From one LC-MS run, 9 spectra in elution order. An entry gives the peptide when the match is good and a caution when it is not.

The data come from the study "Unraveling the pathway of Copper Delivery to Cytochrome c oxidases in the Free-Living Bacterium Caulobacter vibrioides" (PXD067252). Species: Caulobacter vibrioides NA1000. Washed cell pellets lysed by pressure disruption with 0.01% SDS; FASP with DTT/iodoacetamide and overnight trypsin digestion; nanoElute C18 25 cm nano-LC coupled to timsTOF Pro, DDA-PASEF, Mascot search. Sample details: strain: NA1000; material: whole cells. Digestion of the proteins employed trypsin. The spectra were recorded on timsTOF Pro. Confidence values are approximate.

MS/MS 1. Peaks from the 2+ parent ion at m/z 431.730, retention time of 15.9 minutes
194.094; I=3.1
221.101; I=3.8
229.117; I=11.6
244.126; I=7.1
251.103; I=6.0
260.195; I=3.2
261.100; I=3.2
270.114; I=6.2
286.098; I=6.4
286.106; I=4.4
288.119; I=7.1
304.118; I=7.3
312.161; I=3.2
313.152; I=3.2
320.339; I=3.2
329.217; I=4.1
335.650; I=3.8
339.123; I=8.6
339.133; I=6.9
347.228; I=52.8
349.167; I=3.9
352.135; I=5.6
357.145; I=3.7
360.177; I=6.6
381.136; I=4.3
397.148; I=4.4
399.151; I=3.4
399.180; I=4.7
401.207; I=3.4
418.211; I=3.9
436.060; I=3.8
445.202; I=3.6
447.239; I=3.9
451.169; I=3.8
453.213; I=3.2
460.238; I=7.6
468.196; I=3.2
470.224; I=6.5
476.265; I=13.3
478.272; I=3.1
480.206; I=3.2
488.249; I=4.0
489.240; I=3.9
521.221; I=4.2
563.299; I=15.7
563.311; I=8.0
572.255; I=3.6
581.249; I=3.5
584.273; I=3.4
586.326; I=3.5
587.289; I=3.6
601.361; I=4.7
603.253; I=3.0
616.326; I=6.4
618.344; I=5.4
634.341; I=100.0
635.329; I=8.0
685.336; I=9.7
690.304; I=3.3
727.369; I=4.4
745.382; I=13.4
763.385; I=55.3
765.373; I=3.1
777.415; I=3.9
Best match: VEASESLK - secure
Peak assignments:
194.094; I=3.1 (?)
221.101; I=3.8 (?)
229.117; I=11.6 (b(2))
244.126; I=7.1 (?)
251.103; I=6.0 (?)
260.195; I=3.2 (y(2))
261.100; I=3.2 (?)
270.114; I=6.2 (?)
286.098; I=6.4 (?)
286.106; I=4.4 (?)
288.119; I=7.1 (internal EAS)
304.118; I=7.3 (?)
312.161; I=3.2 (?)
313.152; I=3.2 (?)
320.339; I=3.2 (?)
329.217; I=4.1 (y(3)-H2O)
335.650; I=3.8 (?)
339.123; I=8.6 (?)
339.133; I=6.9 (?)
347.228; I=52.8 (y(3))
349.167; I=3.9 (?)
352.135; I=5.6 (?)
357.145; I=3.7 (?)
360.177; I=6.6 (?)
381.136; I=4.3 (?)
397.148; I=4.4 (?)
399.151; I=3.4 (?)
399.180; I=4.7 (?)
401.207; I=3.4 (?)
418.211; I=3.9 (?)
436.060; I=3.8 (?)
445.202; I=3.6 (?)
447.239; I=3.9 (?)
451.169; I=3.8 (?)
453.213; I=3.2 (?)
460.238; I=7.6 (?)
468.196; I=3.2 (?)
470.224; I=6.5 (?)
476.265; I=13.3 (y(4))
478.272; I=3.1 (?)
480.206; I=3.2 (?)
488.249; I=4.0 (?)
489.240; I=3.9 (?)
521.221; I=4.2 (?)
563.299; I=15.7 (y(5))
563.311; I=8.0 (?)
572.255; I=3.6 (?)
581.249; I=3.5 (?)
584.273; I=3.4 (?)
586.326; I=3.5 (?)
587.289; I=3.6 (?)
601.361; I=4.7 (?)
603.253; I=3.0 (b(6))
616.326; I=6.4 (y(6)-H2O)
618.344; I=5.4 (?)
634.341; I=100.0 (y(6))
635.329; I=8.0 (?)
685.336; I=9.7 (?)
690.304; I=3.3 (?)
727.369; I=4.4 (?)
745.382; I=13.4 (y(7)-H2O)
763.385; I=55.3 (y(7))
765.373; I=3.1 (?)
777.415; I=3.9 (?)

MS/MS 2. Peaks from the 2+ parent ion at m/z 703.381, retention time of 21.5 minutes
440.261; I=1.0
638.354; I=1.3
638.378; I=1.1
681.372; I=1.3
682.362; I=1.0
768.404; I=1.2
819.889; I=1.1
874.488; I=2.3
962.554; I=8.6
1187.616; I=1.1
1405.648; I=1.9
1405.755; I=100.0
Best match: SLGADAPRPTPPAR - uncertain
Peak assignments:
440.261; I=1.0 (y(4))
638.354; I=1.3 (y(6))
638.378; I=1.1 (?)
681.372; I=1.3 (?)
682.362; I=1.0 (?)
768.404; I=1.2 (b(8))
819.889; I=1.1 (?)
874.488; I=2.3 (y(8)-NH3)
962.554; I=8.6 (y(9))
1187.616; I=1.1 (y(12)-H2O)
1405.648; I=1.9 (?)
1405.755; I=100.0 (prec)

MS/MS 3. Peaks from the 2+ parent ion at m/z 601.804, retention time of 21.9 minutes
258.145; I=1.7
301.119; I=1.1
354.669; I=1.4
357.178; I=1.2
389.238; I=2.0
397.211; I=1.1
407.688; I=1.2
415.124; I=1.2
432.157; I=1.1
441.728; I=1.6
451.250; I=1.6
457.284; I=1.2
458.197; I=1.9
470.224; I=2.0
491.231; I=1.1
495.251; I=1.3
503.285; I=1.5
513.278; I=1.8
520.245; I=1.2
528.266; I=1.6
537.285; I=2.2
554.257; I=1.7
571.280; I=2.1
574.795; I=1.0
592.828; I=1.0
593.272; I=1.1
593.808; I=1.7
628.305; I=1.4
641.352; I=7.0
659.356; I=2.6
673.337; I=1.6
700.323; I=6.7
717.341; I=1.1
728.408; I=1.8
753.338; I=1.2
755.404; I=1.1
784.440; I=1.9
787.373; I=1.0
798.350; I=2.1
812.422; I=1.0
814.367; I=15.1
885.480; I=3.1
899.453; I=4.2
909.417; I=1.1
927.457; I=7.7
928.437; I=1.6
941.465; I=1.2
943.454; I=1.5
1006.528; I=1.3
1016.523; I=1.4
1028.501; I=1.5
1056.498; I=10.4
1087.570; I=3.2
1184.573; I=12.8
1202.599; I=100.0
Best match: DADRLENLEK - secure
Peak assignments:
258.145; I=1.7 (y(2)-H2O)
301.119; I=1.1 (?)
354.669; I=1.4 (?)
357.178; I=1.2 (internal LEN)
389.238; I=2.0 (y(3))
397.211; I=1.1 (?)
407.688; I=1.2 (b(7)++)
415.124; I=1.2 (?)
432.157; I=1.1 (?)
441.728; I=1.6 (?)
451.250; I=1.6 (y(7)++)
457.284; I=1.2 (?)
458.197; I=1.9 (b(4))
470.224; I=2.0 (?)
491.231; I=1.1 (?)
495.251; I=1.3 (?)
503.285; I=1.5 (y(4))
513.278; I=1.8 (internal RLEN)
520.245; I=1.2 (b(9)-NH3++)
528.266; I=1.6 (?)
537.285; I=2.2 (?)
554.257; I=1.7 (b(5)-NH3)
571.280; I=2.1 (b(5))
574.795; I=1.0 (?)
592.828; I=1.0 (?)
593.272; I=1.1 (?)
593.808; I=1.7 (?)
628.305; I=1.4 (?)
641.352; I=7.0 (?)
659.356; I=2.6 (?)
673.337; I=1.6 (?)
700.323; I=6.7 (b(6))
717.341; I=1.1 (?)
728.408; I=1.8 (?)
753.338; I=1.2 (?)
755.404; I=1.1 (?)
784.440; I=1.9 (?)
787.373; I=1.0 (?)
798.350; I=2.1 (?)
812.422; I=1.0 (?)
814.367; I=15.1 (b(7))
885.480; I=3.1 (?)
899.453; I=4.2 (a(8))
909.417; I=1.1 (?)
927.457; I=7.7 (b(8))
928.437; I=1.6 (?)
941.465; I=1.2 (?)
943.454; I=1.5 (?)
1006.528; I=1.3 (?)
1016.523; I=1.4 (y(8))
1028.501; I=1.5 (a(9))
1056.498; I=10.4 (b(9))
1087.570; I=3.2 (y(9))
1184.573; I=12.8 (?)
1202.599; I=100.0 (prec)

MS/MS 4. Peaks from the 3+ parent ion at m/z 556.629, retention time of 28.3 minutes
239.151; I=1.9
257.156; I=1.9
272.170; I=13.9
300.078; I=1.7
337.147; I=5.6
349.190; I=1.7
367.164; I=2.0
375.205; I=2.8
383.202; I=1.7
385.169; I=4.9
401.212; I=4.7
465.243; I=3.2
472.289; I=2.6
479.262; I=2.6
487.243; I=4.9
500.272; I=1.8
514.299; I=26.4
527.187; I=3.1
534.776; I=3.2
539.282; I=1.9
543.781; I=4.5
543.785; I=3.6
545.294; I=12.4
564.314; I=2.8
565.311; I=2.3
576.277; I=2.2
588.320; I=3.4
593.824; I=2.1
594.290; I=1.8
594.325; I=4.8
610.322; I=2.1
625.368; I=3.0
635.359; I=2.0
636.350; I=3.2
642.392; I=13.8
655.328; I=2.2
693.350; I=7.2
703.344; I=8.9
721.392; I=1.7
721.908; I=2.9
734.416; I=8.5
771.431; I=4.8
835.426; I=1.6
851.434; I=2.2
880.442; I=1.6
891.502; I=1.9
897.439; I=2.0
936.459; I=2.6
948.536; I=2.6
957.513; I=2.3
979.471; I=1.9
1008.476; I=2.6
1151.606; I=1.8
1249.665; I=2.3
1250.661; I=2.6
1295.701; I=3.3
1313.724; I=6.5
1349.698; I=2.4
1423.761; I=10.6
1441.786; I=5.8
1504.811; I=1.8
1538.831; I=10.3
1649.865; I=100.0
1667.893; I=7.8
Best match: EPQKVEWEKLEPR - secure
Peak assignments:
239.151; I=1.9 (?)
257.156; I=1.9 (?)
272.170; I=13.9 (y(2))
300.078; I=1.7 (?)
337.147; I=5.6 (b(3)-H2O)
349.190; I=1.7 (?)
367.164; I=2.0 (?)
375.205; I=2.8 (?)
383.202; I=1.7 (y(3)-H2O)
385.169; I=4.9 (?)
401.212; I=4.7 (y(3))
465.243; I=3.2 (b(4)-H2O)
472.289; I=2.6 (?)
479.262; I=2.6 (y(7)++)
487.243; I=4.9 (?)
500.272; I=1.8 (internal EKLE)
514.299; I=26.4 (y(4))
527.187; I=3.1 (?)
534.776; I=3.2 (y(8)-H2O++)
539.282; I=1.9 (?)
543.781; I=4.5 (y(8)++)
543.785; I=3.6 (?)
545.294; I=12.4 (?)
564.314; I=2.8 (b(5)-H2O)
565.311; I=2.3 (?)
576.277; I=2.2 (?)
588.320; I=3.4 (?)
593.824; I=2.1 (?)
594.290; I=1.8 (?)
594.325; I=4.8 (?)
610.322; I=2.1 (?)
625.368; I=3.0 (y(5)-NH3)
635.359; I=2.0 (?)
636.350; I=3.2 (?)
642.392; I=13.8 (y(5))
655.328; I=2.2 (?)
693.350; I=7.2 (b(6)-H2O)
703.344; I=8.9 (?)
721.392; I=1.7 (y(11)++)
721.908; I=2.9 (?)
734.416; I=8.5 (?)
771.431; I=4.8 (y(6))
835.426; I=1.6 (?)
851.434; I=2.2 (?)
880.442; I=1.6 (?)
891.502; I=1.9 (?)
897.439; I=2.0 (b(7))
936.459; I=2.6 (?)
948.536; I=2.6 (?)
957.513; I=2.3 (y(7))
979.471; I=1.9 (?)
1008.476; I=2.6 (b(8)-H2O)
1151.606; I=1.8 (?)
1249.665; I=2.3 (b(10)-H2O)
1250.661; I=2.6 (b(10)-NH3)
1295.701; I=3.3 (y(10)-H2O)
1313.724; I=6.5 (y(10))
1349.698; I=2.4 (?)
1423.761; I=10.6 (y(11)-H2O)
1441.786; I=5.8 (y(11))
1504.811; I=1.8 (?)
1538.831; I=10.3 (y(12))
1649.865; I=100.0 (?)
1667.893; I=7.8 (?)

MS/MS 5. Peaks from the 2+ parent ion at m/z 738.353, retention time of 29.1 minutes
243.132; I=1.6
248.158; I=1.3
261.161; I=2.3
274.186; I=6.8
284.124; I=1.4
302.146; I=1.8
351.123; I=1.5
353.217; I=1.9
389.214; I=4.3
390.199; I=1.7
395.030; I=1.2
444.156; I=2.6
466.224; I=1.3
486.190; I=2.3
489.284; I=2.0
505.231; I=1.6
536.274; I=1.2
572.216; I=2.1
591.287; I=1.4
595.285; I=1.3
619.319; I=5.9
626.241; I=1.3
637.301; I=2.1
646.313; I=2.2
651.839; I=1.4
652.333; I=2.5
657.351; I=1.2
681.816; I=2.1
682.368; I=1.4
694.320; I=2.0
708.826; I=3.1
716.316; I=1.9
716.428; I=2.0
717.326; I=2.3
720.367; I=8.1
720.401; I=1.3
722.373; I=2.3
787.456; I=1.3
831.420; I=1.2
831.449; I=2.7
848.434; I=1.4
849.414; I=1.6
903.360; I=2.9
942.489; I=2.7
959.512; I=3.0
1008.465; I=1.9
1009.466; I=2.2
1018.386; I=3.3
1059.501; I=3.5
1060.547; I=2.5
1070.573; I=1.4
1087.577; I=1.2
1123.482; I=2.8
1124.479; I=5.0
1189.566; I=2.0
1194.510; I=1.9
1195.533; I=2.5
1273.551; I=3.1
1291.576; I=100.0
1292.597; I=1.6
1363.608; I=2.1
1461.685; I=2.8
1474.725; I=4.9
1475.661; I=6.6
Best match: LAPADC[Carbamidomethyl]QTMVDVR - secure
Peak assignments:
243.132; I=1.6 (?)
248.158; I=1.3 (?)
261.161; I=2.3 (?)
274.186; I=6.8 (y(2))
284.124; I=1.4 (internal PAD)
302.146; I=1.8 (?)
351.123; I=1.5 (?)
353.217; I=1.9 (b(4))
389.214; I=4.3 (y(3))
390.199; I=1.7 (?)
395.030; I=1.2 (?)
444.156; I=2.6 (internal PADC[Carbamidomethyl])
466.224; I=1.3 (?)
486.190; I=2.3 (?)
489.284; I=2.0 (?)
505.231; I=1.6 (?)
536.274; I=1.2 (?)
572.216; I=2.1 (?)
591.287; I=1.4 (?)
595.285; I=1.3 (?)
619.319; I=5.9 (y(5))
626.241; I=1.3 (?)
637.301; I=2.1 (?)
646.313; I=2.2 (?)
651.839; I=1.4 (?)
652.333; I=2.5 (?)
657.351; I=1.2 (?)
681.816; I=2.1 (y(12)++)
682.368; I=1.4 (?)
694.320; I=2.0 (?)
708.826; I=3.1 (?)
716.316; I=1.9 (?)
716.428; I=2.0 (?)
717.326; I=2.3 (?)
720.367; I=8.1 (y(6))
720.401; I=1.3 (?)
722.373; I=2.3 (?)
787.456; I=1.3 (?)
831.420; I=1.2 (?)
831.449; I=2.7 (?)
848.434; I=1.4 (y(7))
849.414; I=1.6 (?)
903.360; I=2.9 (?)
942.489; I=2.7 (?)
959.512; I=3.0 (?)
1008.465; I=1.9 (y(8))
1009.466; I=2.2 (y(8) isotope)
1018.386; I=3.3 (?)
1059.501; I=3.5 (?)
1060.547; I=2.5 (?)
1070.573; I=1.4 (?)
1087.577; I=1.2 (?)
1123.482; I=2.8 (y(9))
1124.479; I=5.0 (?)
1189.566; I=2.0 (?)
1194.510; I=1.9 (y(10))
1195.533; I=2.5 (?)
1273.551; I=3.1 (y(11)-H2O)
1291.576; I=100.0 (y(11))
1292.597; I=1.6 (?)
1363.608; I=2.1 (?)
1461.685; I=2.8 (?)
1474.725; I=4.9 (?)
1475.661; I=6.6 (?)
Likely co-fragmented peptide: FLEQQNQVLETK (2+), giving 248.158 [y(2)] | 261.161 [b(2)] | 390.199 [b(3)] | 646.313 [b(5)] | 831.449 [y(7)] | 959.512 [y(8)] | 1087.577 [y(9)]

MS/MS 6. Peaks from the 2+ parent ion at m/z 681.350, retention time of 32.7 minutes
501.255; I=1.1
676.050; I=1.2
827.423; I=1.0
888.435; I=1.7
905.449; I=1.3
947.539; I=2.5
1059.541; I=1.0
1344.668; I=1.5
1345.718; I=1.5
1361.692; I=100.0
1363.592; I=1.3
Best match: FRGPPGFEGLER - uncertain
Peak assignments:
501.255; I=1.1 (y(9)++)
676.050; I=1.2 (?)
827.423; I=1.0 (?)
888.435; I=1.7 (b(8))
905.449; I=1.3 (?)
947.539; I=2.5 (?)
1059.541; I=1.0 (?)
1344.668; I=1.5 (?)
1345.718; I=1.5 (?)
1361.692; I=100.0 (prec)
1363.592; I=1.3 (?)

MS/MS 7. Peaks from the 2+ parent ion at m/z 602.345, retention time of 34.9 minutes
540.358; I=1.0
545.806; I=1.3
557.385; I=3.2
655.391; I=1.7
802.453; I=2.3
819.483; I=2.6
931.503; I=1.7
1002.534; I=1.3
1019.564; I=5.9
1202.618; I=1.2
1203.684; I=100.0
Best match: LAAEFDLIRR - probable
Peak assignments:
540.358; I=1.0 (y(4)-NH3)
545.806; I=1.3 (y(9)++)
557.385; I=3.2 (y(4))
655.391; I=1.7 (y(5)-NH3)
802.453; I=2.3 (y(6)-NH3)
819.483; I=2.6 (y(6))
931.503; I=1.7 (y(7)-NH3)
1002.534; I=1.3 (y(8)-NH3)
1019.564; I=5.9 (y(8))
1202.618; I=1.2 (?)
1203.684; I=100.0 (prec)

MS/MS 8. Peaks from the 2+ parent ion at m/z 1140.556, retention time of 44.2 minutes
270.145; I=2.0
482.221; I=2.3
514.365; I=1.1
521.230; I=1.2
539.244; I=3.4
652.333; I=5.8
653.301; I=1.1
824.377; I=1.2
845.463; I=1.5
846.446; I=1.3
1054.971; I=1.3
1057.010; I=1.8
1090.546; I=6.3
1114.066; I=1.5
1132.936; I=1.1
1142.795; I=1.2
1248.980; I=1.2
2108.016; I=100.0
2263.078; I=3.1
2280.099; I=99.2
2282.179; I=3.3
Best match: TAPPDGLGDDGYYLESDLLIR - probable
Peak assignments:
270.145; I=2.0 (b(3))
482.221; I=2.3 (b(5))
514.365; I=1.1 (y(4))
521.230; I=1.2 (b(6)-H2O)
539.244; I=3.4 (b(6))
652.333; I=5.8 (b(7))
653.301; I=1.1 (?)
824.377; I=1.2 (b(9))
845.463; I=1.5 (y(7))
846.446; I=1.3 (?)
1054.971; I=1.3 (?)
1057.010; I=1.8 (?)
1090.546; I=6.3 (?)
1114.066; I=1.5 (?)
1132.936; I=1.1 (?)
1142.795; I=1.2 (?)
1248.980; I=1.2 (?)
2108.016; I=100.0 (y(19))
2263.078; I=3.1 (?)
2280.099; I=99.2 (prec)
2282.179; I=3.3 (?)

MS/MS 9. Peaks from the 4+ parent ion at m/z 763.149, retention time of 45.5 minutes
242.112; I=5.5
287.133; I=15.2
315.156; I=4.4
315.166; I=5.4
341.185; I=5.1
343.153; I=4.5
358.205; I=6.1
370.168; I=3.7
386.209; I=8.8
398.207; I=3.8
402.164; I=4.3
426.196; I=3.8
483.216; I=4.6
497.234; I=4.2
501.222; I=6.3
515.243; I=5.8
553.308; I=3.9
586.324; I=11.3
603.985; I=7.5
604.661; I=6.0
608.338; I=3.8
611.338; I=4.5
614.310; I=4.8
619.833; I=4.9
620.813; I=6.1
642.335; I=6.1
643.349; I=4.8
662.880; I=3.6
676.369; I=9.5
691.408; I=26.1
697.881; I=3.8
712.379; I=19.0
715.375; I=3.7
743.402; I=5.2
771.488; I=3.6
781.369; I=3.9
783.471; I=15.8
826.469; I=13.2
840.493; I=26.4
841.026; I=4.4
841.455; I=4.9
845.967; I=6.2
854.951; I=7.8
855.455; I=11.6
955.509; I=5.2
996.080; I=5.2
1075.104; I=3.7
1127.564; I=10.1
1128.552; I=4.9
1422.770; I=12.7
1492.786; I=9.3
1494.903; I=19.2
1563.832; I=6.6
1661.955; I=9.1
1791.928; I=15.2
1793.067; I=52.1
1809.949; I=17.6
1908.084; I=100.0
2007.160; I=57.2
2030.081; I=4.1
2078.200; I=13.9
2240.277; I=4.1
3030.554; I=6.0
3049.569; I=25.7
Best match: RLGSTAVSITHDLASAQTIGDEIAMLHGGK - probable
Peak assignments:
242.112; I=5.5 (?)
287.133; I=15.2 (internal SAQ)
315.156; I=4.4 (?)
315.166; I=5.4 (?)
341.185; I=5.1 (?)
343.153; I=4.5 (?)
358.205; I=6.1 (?)
370.168; I=3.7 (?)
386.209; I=8.8 (?)
398.207; I=3.8 (y(4))
402.164; I=4.3 (?)
426.196; I=3.8 (?)
483.216; I=4.6 (?)
497.234; I=4.2 (?)
501.222; I=6.3 (?)
515.243; I=5.8 (?)
553.308; I=3.9 (b(11)-H2O++)
586.324; I=11.3 (b(6))
603.985; I=7.5 (b(18)+++)
604.661; I=6.0 (y(18)+++)
608.338; I=3.8 (?)
611.338; I=4.5 (?)
614.310; I=4.8 (?)
619.833; I=4.9 (b(12)++)
620.813; I=6.1 (y(12)++)
642.335; I=6.1 (y(6))
643.349; I=4.8 (?)
662.880; I=3.6 (?)
676.369; I=9.5 (b(13)++)
691.408; I=26.1 (?)
697.881; I=3.8 (?)
712.379; I=19.0 (?)
715.375; I=3.7 (?)
743.402; I=5.2 (?)
771.488; I=3.6 (?)
781.369; I=3.9 (?)
783.471; I=15.8 (?)
826.469; I=13.2 (y(8))
840.493; I=26.4 (?)
841.026; I=4.4 (?)
841.455; I=4.9 (?)
845.967; I=6.2 (?)
854.951; I=7.8 (b(17)++)
855.455; I=11.6 (b(17)++ isotope)
955.509; I=5.2 (y(9))
996.080; I=5.2 (?)
1075.104; I=3.7 (?)
1127.564; I=10.1 (y(11))
1128.552; I=4.9 (?)
1422.770; I=12.7 (b(14))
1492.786; I=9.3 (b(15)-NH3)
1494.903; I=19.2 (?)
1563.832; I=6.6 (b(16)-NH3)
1661.955; I=9.1 (?)
1791.928; I=15.2 (b(18)-H2O)
1793.067; I=52.1 (?)
1809.949; I=17.6 (b(18))
1908.084; I=100.0 (?)
2007.160; I=57.2 (?)
2030.081; I=4.1 (?)
2078.200; I=13.9 (?)
2240.277; I=4.1 (?)
3030.554; I=6.0 (?)
3049.569; I=25.7 (prec)